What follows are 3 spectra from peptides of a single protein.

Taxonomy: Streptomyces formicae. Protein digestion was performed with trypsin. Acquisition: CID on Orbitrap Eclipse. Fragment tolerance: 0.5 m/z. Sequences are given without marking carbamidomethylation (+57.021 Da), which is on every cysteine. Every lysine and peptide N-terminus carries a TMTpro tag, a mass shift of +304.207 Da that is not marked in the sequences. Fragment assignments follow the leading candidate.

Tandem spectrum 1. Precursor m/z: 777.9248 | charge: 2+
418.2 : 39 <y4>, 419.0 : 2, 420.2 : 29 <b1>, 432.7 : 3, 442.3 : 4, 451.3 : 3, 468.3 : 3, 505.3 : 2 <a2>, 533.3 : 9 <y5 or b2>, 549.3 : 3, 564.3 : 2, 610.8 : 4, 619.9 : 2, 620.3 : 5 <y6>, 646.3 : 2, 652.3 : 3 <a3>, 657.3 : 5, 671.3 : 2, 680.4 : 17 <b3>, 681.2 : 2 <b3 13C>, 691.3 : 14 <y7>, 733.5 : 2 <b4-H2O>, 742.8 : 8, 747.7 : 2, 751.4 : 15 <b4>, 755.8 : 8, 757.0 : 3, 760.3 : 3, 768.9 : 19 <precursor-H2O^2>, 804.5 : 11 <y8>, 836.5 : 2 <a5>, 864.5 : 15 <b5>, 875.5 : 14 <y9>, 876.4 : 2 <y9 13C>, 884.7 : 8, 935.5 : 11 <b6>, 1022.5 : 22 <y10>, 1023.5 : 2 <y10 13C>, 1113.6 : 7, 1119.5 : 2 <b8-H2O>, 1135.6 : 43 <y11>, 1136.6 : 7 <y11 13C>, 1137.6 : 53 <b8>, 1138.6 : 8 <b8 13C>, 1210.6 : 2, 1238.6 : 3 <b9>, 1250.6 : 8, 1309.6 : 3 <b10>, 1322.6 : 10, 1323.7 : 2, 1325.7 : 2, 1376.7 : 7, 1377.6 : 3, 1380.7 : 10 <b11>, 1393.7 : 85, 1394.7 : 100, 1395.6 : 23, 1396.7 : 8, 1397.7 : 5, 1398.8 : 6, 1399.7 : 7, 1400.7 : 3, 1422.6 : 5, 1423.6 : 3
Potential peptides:
1. DLFALASDTAAR (0.99)

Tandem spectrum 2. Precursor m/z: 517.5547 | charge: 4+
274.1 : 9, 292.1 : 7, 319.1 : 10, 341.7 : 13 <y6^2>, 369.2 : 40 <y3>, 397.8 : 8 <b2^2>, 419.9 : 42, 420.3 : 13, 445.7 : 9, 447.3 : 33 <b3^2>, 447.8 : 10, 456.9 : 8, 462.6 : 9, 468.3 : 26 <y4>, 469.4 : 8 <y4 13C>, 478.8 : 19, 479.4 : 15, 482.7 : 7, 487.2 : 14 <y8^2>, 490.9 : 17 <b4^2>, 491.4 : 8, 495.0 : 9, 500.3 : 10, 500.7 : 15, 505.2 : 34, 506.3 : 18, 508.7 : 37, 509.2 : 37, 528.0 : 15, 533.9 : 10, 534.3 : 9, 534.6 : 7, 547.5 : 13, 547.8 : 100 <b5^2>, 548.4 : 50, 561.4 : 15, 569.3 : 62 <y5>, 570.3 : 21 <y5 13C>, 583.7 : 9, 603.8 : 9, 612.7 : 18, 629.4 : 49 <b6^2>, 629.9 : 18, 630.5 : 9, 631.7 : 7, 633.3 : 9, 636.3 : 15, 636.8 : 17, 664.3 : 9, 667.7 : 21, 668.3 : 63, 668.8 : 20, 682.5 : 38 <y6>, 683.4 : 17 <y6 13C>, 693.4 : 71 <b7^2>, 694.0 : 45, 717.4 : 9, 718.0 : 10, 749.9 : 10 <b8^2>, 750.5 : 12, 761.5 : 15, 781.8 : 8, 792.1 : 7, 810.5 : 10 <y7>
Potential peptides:
1. KGVSNYQLTVHGR (0.99)

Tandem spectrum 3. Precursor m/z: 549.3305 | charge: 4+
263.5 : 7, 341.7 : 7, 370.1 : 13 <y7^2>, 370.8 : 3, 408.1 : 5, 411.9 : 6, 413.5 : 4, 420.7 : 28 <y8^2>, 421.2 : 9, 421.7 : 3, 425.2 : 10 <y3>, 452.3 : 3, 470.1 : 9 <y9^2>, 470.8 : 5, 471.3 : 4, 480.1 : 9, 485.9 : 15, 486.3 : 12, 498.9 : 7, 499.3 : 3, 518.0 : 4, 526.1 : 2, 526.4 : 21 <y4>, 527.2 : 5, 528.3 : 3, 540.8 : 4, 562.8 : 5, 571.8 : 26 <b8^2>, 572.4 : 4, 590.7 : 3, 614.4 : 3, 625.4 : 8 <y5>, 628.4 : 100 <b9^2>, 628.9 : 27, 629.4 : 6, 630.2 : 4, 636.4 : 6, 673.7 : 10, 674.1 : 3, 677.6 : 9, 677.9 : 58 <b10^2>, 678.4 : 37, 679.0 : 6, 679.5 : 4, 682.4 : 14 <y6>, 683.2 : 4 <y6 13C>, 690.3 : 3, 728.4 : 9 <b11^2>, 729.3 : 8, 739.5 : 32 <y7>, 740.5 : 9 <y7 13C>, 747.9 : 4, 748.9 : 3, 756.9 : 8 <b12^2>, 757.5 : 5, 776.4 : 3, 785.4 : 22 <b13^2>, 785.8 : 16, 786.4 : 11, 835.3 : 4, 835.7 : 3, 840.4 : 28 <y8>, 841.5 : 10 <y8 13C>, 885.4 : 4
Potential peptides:
1. LLGARPETIVTGGVTHLR (0.99)

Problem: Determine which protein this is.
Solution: Putative peptidase (KY5_7738, A0A291QML6).

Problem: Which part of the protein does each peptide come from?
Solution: LLGARPETIVTGGVTHLR (51-68), KGVSNYQLTVHGR (177-189), DLFALASDTAAR (300-311).

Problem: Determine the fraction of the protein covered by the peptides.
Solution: Sequence coverage: 43/376 residues, 11%.